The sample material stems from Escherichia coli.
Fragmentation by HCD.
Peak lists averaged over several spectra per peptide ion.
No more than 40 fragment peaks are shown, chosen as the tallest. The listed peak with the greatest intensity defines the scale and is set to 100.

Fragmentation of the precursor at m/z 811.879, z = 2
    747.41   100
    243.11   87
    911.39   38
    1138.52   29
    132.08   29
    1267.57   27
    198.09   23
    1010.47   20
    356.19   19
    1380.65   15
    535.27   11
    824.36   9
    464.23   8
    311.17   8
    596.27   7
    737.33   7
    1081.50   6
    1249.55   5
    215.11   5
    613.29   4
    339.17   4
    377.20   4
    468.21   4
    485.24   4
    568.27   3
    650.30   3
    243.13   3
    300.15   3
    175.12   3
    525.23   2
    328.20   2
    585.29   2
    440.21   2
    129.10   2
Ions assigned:
377.20  y3+
464.23  y4+
535.27  y5+
650.30  y6+
737.33  y7+
824.36  y8+
911.39  y9+
1010.47  y10+
1081.50  y11+
1138.52  y12+
1267.57  y13+
1380.65  y14+
243.11  b2+
356.19  b3+
485.24  b4+
613.29  b6+
129.10  y1-H2O+
1249.55  y13-H2O+
339.17  b3-NH3+
468.21  b4-NH3+
525.23  b5-NH3+
596.27  b6-NH3+
215.11  a2+
328.20  a3+
585.29  a6+
243.13  int(IE)
300.15  int(IEG)
Ranked matches:
1. [+57.0215]-GQIEGAVSSSDASTEK [near certain]
PTMs: carbamidomethylation on the N-terminus
Backbone bonds with an ion: 12 of 15
Protein match: Ribose-5-phosphate isomerase A (rpiA, P0A7Z0)
Protein positions: 44-59
Organism: Escherichia coli
Order not fixed by the main ion series: G1-Q2, T14-K16